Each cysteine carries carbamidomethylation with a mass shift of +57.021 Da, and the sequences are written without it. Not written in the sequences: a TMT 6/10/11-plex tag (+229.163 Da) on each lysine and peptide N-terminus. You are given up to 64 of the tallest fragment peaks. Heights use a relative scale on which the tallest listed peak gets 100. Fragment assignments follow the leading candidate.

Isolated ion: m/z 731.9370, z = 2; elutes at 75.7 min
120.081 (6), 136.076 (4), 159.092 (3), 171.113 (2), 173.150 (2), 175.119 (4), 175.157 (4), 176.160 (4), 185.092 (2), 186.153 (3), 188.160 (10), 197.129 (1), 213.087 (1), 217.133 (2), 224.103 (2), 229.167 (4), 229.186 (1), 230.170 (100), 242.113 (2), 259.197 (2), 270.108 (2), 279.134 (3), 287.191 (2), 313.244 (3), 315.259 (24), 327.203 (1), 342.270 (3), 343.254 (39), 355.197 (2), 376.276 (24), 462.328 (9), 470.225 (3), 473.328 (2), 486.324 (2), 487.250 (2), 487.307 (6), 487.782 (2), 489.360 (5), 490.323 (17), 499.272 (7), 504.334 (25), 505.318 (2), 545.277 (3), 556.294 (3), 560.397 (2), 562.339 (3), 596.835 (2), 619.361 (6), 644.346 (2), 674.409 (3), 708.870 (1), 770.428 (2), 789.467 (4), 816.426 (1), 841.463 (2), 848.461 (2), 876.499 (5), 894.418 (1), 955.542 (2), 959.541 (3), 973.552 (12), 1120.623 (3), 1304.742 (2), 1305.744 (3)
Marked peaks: 376.28 = y1, 504.33 = y2, 619.36 = y3, 789.47 = y5, 876.50 = y6, 973.55 = y7, 1120.62 = y8, 343.25 = b1, 490.32 = b2, 674.41 = b4, 959.54 = b7, 486.32 = y2-H2O, 487.31 = y2-NH3, 955.54 = y7-H2O, 315.26 = a1, 462.33 = a2, 171.11 = internal GL, 185.09 = internal PS, 224.10 = internal PSG-H2O, 242.11 = internal PSG, 355.20 = internal PSGL, 470.23 = internal PSGLD, 120.08 = immonium F, 230.17 = intact tag
Proposed sequence: LFPSGLDQK
Assignment confidence: 0.99
Elemental formula: C62[13C]8H113N13[15N]2O18
Source protein: Calreticulin (Calr, P14211)
Location: 112-120
Organism: Mus musculus
Observed mass: 1461.859 Da

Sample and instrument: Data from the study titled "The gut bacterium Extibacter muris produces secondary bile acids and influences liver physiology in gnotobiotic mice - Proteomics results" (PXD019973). Species: Mus musculus. Liver lysed in urea/CHAPS buffer, desalted, TMT-10-plex labelled; nano-UPLC (C18, 150 min gradient) on Q Exactive HF; search against mouse UniProt in ProteomeDiscoverer 2.2. Recorded for this sample: material: liver. The enzyme used for digestion was trypsin. MS instrument: Q Exactive HF.